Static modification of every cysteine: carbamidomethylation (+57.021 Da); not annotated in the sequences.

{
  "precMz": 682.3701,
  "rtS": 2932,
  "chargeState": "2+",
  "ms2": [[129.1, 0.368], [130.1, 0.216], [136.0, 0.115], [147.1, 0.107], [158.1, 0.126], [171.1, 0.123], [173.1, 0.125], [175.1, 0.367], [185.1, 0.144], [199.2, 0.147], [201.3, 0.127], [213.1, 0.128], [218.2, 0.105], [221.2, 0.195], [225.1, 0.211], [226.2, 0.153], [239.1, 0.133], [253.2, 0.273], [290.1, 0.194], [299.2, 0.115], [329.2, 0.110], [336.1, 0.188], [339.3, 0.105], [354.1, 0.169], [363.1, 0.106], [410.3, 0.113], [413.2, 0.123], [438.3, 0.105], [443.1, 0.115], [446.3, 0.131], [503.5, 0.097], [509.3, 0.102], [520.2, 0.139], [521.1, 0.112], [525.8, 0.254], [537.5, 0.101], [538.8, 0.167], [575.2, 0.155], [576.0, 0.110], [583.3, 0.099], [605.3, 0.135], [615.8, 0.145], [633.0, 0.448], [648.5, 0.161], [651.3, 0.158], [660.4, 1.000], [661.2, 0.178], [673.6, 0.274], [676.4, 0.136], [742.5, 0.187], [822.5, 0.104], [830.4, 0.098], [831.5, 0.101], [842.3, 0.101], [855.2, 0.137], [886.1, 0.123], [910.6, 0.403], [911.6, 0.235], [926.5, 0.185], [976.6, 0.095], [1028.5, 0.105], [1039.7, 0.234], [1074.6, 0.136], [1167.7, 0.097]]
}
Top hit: VPQLAIHLSDDR (prob. 0.99)
PTMs: none; Chemical formula: C59H98N18O19; Precursor mass error: +0.1 ppm; Explained intensity: 24%; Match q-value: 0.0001; From protein: Probable M18 family aminopeptidase 2 (apeB, I7FLC6); Location: 147-158; Protein's organism: Mycolicibacterium smegmatis; Order not shown by the fragments: I6-H7, L8-D10
Peak identities: {"y11 2+": 633.0, "y1": 175.1, "p-H2O 2+": 673.6, "y9": 1039.7, "y2": 290.1, "y6 or b7-NH3": 742.5, "y8": 926.5, "b10": 1074.6, "y5": 605.3, "y1-NH3": 158.1, "a4": 410.3, "b4": 438.3, "b5": 509.3, "y10": 1167.7}

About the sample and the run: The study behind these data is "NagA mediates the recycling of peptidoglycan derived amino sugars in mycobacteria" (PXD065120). The sample is from Mycolicibacterium smegmatis. Experimental condition: material: whole cells; medium: Middlebrook 7H9; time: mid-exponential phase (OD600 0.8); genotype: nagA deletion mutant. Protease for the digest: trypsin. Run on Orbitrap Fusion. Expect fragment mass errors of up to 0.5 m/z.